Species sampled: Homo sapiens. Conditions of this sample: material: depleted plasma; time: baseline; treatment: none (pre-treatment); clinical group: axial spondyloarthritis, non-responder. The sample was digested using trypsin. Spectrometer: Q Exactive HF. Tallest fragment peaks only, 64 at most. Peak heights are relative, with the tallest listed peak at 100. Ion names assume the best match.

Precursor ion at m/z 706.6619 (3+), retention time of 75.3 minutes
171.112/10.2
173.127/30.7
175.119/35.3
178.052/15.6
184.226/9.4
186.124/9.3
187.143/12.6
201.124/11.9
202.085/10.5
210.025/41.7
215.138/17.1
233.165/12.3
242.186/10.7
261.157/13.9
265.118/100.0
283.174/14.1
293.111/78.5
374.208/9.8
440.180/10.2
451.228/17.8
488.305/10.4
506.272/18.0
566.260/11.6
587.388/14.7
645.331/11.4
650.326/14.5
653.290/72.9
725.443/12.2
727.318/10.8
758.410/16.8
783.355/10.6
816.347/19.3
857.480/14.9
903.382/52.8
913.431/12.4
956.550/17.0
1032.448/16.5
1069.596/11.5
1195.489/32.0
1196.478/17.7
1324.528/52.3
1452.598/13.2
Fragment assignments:
  175.119 y1
  451.228 y3
  566.260 y4
  653.290 y5
  816.347 y6
  903.382 y7
  1195.489 y9
  1324.528 y10
  783.355 y12++
  913.431 y14++
  293.111 b2
  440.180 b3
  265.118 a2
  233.165 FI-CO internal
  242.186 LK internal
  261.157 FI internal
Suggested sequence: YEFILKEYESYSDFER (high)
Formula: C99H136N20O32 | Calculated mass: 2116.9630 Da | Precursor error: +0.4 ppm | Explained intensity: 58% | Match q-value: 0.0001 | Organism: Homo sapiens | Neutral mass: 2116.964 Da | Order not shown by the fragments: Y1-E2, L5-K6, Y8-E9, F14-E15